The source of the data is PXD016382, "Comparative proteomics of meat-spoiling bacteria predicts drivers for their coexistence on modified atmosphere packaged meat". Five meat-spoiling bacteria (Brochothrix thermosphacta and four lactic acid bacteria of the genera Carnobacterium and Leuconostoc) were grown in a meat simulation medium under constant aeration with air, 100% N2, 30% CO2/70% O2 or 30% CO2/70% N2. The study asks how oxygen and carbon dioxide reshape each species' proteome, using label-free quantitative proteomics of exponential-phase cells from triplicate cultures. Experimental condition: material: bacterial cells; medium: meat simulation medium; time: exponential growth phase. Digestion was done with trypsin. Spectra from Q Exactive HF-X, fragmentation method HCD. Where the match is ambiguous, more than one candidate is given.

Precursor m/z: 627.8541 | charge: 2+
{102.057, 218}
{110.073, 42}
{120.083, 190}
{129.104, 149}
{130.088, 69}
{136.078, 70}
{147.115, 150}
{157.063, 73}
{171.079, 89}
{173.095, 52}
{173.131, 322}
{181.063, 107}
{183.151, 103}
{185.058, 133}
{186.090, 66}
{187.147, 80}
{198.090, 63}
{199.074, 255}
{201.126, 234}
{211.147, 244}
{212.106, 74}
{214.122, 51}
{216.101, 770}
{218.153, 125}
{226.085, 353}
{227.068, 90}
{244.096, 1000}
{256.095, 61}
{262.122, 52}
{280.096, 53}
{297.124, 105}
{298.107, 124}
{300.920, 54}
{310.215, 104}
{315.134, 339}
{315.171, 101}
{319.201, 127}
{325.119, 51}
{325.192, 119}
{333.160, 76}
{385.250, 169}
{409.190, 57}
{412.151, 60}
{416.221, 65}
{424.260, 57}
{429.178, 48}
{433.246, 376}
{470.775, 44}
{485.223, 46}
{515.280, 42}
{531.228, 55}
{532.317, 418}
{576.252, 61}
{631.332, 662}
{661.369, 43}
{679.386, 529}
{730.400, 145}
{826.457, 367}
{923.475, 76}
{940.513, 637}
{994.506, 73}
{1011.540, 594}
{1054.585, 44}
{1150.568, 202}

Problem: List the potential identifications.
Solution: TVNPLVPGGAMAK [99%]

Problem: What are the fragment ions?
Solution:
129.104 y1-H2O
130.088 y1-NH3
147.115 y1
173.131 a2
186.090 GGA internal
201.126 b2
212.106 PGG internal
218.153 y2
310.215 PLV internal
315.171 b3
325.192 NPL internal
424.260 VNPL internal
470.775 y10²⁺
485.223 PGGAMA internal
631.332 y7
730.400 y8
826.457 y9-NH3
1054.585 y11

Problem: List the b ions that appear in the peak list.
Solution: b2 and b3.

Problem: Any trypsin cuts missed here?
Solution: Missed sites: 0.

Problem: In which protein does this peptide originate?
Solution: 6-phospho-beta-glucosidase (CKN69_06960, A0A2R8A363, Carnobacterium divergens), residues 410 to 422; it is shared, with other genes numbering 1.